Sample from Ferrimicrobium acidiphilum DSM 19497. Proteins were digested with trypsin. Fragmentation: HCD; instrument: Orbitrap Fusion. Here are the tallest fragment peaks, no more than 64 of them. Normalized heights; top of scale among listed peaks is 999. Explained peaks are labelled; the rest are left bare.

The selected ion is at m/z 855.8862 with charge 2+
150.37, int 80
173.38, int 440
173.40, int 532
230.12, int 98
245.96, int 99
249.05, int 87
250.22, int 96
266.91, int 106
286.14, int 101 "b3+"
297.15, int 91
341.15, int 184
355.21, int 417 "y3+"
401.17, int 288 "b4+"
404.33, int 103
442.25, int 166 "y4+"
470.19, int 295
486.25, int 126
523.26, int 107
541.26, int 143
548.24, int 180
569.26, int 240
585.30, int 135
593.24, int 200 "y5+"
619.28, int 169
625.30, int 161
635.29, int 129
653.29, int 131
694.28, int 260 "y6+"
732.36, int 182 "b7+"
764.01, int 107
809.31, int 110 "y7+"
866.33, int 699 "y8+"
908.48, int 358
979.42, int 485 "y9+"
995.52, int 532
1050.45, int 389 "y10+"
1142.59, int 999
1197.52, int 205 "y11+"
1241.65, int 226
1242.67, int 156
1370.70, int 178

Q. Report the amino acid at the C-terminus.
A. Lysine, i.e. K.

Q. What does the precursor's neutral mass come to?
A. Mass (neutral) 1709.758 Da, computed as (m/z − 1.00728) × 2.

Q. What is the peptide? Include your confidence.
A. IDGDLFAIGDTC(triox)SHAK - 90%

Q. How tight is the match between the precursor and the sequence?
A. By calculation the m/z is 855.8856, which means an error of +0.7 ppm.

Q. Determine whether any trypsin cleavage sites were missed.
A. Zero.

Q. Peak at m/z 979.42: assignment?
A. The signal at m/z 979.42 is annotated y9+: the last 9 residues (IGDTCSHAK), charge 1+.

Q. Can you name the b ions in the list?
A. b3, b4 and b7.